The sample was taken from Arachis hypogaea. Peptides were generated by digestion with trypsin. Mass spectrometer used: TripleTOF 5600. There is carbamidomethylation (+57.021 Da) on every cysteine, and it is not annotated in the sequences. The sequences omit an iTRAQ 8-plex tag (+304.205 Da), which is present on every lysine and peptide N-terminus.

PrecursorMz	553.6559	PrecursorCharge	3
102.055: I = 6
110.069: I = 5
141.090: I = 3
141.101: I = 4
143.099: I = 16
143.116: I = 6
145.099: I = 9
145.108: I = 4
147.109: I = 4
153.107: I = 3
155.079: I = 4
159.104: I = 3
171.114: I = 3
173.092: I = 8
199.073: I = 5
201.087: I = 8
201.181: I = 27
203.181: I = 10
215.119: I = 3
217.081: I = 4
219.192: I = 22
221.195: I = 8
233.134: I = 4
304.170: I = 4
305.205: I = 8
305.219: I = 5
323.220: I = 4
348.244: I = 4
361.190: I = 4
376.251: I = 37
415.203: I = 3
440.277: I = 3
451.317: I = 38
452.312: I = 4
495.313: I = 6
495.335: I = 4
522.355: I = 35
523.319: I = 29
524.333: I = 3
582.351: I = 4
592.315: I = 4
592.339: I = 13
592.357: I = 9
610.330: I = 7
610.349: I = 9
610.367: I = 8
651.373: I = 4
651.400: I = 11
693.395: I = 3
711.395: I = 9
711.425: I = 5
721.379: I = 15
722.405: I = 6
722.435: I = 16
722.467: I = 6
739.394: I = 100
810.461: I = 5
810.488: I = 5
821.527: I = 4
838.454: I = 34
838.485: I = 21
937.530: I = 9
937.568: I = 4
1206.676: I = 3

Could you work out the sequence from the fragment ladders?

The precursor at m/z 553.6559 with charge 3+ has a neutral mass of 1657.946 Da.

The y ladder begins at 19.018 (water plus a proton) and is read from the C-terminus:
y1 451.317: +432.299 = K(+304.21)
y2 522.355: +71.038 = A
y3 651.400: +129.045 = E
y4 722.435: +71.035 = A
Delta mass, final y ion to intact peptide (MH+): 936.52 = an unread stretch

b-ion series, N-terminus onward, starting at 1.007 (a proton):
b1 376.251: +375.244 = A with the terminal +304.21
b2 523.319: +147.068 = F
b3 610.349: +87.030 = S
b4 739.394: +129.045 = E
b5 838.454: +99.060 = V
b6 937.530: +99.076 = V

With a calculated mass of 1657.950 Da, AFSEVVAEAK is the matched peptide.

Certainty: near certain
Matched peaks: 102.055 [immonium E]; 143.116 [int(VA-CO)]; 171.114 [int(VA)]; 173.092 [int(AE-CO)]; 199.073 [int(SE-H2O)]; 201.087 [int(AE)]; 217.081 [int(SE)]; 376.251 [b1]; 451.317 [y1]; 522.355 [y2]; 523.319 [b2]; 582.351 [a3]; 592.339 [b3-H2O]; 610.349 [b3]; 651.400 [y3]; 711.395 [a4]; 721.379 [b4-H2O]; 722.435 [y4]; 739.394 [b4]; 810.461 [a5]; 838.454 [b5]; 937.530 [b6]